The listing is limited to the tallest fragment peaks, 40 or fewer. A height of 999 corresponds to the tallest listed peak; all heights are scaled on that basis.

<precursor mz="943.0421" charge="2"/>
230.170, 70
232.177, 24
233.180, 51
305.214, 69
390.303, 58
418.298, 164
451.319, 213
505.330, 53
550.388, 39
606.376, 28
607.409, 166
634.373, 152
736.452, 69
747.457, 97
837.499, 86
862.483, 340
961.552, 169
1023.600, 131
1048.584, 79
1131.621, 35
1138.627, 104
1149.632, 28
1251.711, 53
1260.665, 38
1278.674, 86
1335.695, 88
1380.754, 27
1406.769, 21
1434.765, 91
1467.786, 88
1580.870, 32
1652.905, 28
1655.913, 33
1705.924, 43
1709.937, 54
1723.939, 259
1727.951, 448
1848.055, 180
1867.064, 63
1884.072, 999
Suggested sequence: (+304.21)-LSEIDVSTEGVK(+304.21) (0.99)
PTMs: a TMTpro tag on the N-terminus and a TMTpro tag on K12 | Elemental formula: C70[13C]14H143N15[15N]4O28 | Theoretical neutral mass: 1884.0701 Da | Mass error: -0.2 ppm | Explained intensity: 53% | Bonds covered: 11 of 11 | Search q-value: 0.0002 | Protein: EF-hand domain-containing protein D2 (Efhd2, Q4FZY0) | Neutral mass: 1884.070 Da | Stretches of unproven order: none
Fragment assignments: {"whole tag": 305.214, "a1": 390.303, "b1": 418.298, "y1": 451.319, "b2": 505.330, "y2": 550.388, "a3": 606.376, "y3": 607.409, "b3": 634.373, "y4": 736.452, "b4": 747.457, "y5": 837.499, "b5": 862.483, "b6": 961.552, "y7": 1023.600, "b7": 1048.584, "b8-18": 1131.621, "y8": 1138.627, "b8": 1149.632, "y9": 1251.711, "b9-18": 1260.665, "b9": 1278.674, "b10": 1335.695, "y10": 1380.754, "a11": 1406.769, "b11": 1434.765, "y11": 1467.786}

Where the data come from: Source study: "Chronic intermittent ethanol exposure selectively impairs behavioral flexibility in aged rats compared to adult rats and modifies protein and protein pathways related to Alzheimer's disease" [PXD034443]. This one is from Rattus norvegicus. Experimental condition: material: hippocampus; time: aged (70 weeks old at start); tmt mix: ethanol gavage and water gavage rats; fraction: 22. The digestion used trypsin. MS instrument: Q Exactive HF.